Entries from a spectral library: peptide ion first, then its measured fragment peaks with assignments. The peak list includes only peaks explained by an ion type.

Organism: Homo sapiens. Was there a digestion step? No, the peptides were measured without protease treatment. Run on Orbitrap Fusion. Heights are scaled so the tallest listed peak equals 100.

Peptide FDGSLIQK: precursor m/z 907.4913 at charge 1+
147.113 | 10% <y1+>
240.135 | 54% <GSL-H2O internal>
242.078 | 14% <DGS-H2O internal>
257.161 | 49% <y2-H2O+>
258.145 | 100% <GSL internal>
260.088 | 27% <DGS internal>
263.103 | 35% <b2+>
275.172 | 42% <y2+>
320.125 | 30% <b3+>
371.229 | 15% <GSLI internal>
373.172 | 48% <DGSL internal>
379.162 | 16% <a4+>
388.256 | 59% <y3+>
389.146 | 79% <b4-H2O+>
407.157 | 50% <b4+>
492.246 | 71% <a5+>
501.339 | 18% <y4+>
502.230 | 70% <b5-H2O+>
520.241 | 55% <b5+>
605.330 | 26% <a6+>
615.316 | 16% <b6-H2O+>
633.325 | 13% <b6+>
645.394 | 39% <y6+>
Confidence: 0.99

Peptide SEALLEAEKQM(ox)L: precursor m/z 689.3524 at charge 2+
157.134 | 8% <AL-CO internal>
185.129 | 7% <AL internal>
189.087 | 20% <a2+>
217.083 | 74% <b2+>
243.134 | 8% <LE internal>
270.109 | 8% <b3-H2O+>
288.119 | 100% <b3+>
329.182 | 8% <AEK internal>
373.210 | 20% <a4+>
389.189 | 7% <y3-H2O+>
401.203 | 23% <b4+>
457.243 | 8% <AEKQ internal>
535.291 | 29% <y4+>
664.332 | 11% <y5+>
735.373 | 32% <y6+>
800.415 | 12% <y7-CH4SO+>
846.404 | 15% <y7-H2O+>
864.417 | 45% <y7+>
913.502 | 14% <y8-CH4SO+>
977.497 | 41% <y8+>
1099.563 | 12% <b10+>
Confidence: 0.99

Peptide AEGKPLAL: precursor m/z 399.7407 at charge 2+
102.055 | 60% <imm. E>
132.102 | 41% <y1+>
173.092 | 100% <a2+>
185.129 | 11% <y2-H2O+>
201.087 | 28% <b2+>
203.139 | 18% <y2+>
282.182 | 74% <PLA internal>
316.225 | 7% <y3+>
368.194 | 10% <b4-H2O+>
386.204 | 6% <b4+>
396.262 | 5% <GKPL internal>
410.277 | 9% <KPLA internal>
413.277 | 63% <y4+>
578.331 | 11% <b6-H2O+>
596.341 | 11% <b6+>
598.394 | 14% <y6+>
Confidence: 0.99

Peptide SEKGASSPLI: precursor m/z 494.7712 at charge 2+
132.102 | 28% <y1+>
183.150 | 17% <PL-CO internal>
189.087 | 7% <a2+>
211.144 | 13% <PL internal>
217.082 | 5% <b2+>
245.186 | 7% <y2+>
315.148 | 4% <b7-H2O++>
342.239 | 8% <y3+>
363.674 | 16% <b8-H2O++>
473.237 | 11% <b5+>
542.257 | 7% <b6-H2O+>
560.270 | 9% <b6+>
619.305 | 4% <a7+>
629.290 | 63% <b7-H2O+>
647.301 | 100% <b7+>
772.458 | 4% <y8+>
829.441 | 6% <a9+>
839.430 | 6% <b9-H2O+>
857.436 | 18% <b9+>
Confidence: 0.99